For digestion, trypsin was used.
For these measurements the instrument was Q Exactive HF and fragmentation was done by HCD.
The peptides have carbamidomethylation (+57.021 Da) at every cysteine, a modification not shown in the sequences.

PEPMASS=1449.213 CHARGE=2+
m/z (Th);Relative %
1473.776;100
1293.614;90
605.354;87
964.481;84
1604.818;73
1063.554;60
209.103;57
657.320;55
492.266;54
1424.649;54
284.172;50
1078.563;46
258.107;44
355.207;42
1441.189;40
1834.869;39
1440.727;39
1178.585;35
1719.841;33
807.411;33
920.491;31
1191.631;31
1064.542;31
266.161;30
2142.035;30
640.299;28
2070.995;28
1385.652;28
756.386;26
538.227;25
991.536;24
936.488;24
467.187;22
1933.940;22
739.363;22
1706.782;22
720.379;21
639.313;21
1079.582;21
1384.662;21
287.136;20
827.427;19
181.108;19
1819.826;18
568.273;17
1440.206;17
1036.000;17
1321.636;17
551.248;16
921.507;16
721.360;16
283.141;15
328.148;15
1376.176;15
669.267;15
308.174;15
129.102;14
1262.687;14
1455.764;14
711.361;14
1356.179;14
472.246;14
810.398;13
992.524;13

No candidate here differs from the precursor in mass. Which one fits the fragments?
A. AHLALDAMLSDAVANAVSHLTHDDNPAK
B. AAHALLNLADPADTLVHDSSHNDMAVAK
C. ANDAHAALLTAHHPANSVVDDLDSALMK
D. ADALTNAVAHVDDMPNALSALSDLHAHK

(D)

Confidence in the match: 99%
Peak assignments:
284.172	y2
355.207	y3
492.266	y4
605.354	y5
720.379	y6
807.411	y7
920.491	y8
991.536	y9
1078.563	y10
1191.631	y11
1262.687	y12
1473.776	y14
1604.818	y15
1719.841	y16
1834.869	y17
1933.940	y18
2070.995	y19
1036.000	y19²⁺
2142.035	y20
1356.179	y26²⁺
258.107	b3
472.246	b5
657.320	b7
756.386	b8
827.427	b9
964.481	b10
1063.554	b11
1178.585	b12
1293.614	b13
1424.649	b14
1706.782	b17
1376.176	b27²⁺
129.102	y1-H2O
266.161	y2-H2O
1455.764	y14-H2O
568.273	b6-H2O
639.313	b7-H2O
640.299	b7-NH3
739.363	b8-NH3
810.398	b9-NH3
936.488	a10
1440.206	prec-H2O²⁺
181.108	AH-CO internal
209.103	AH internal
283.141	PNA internal
287.136	TNA internal
467.187	HVDD internal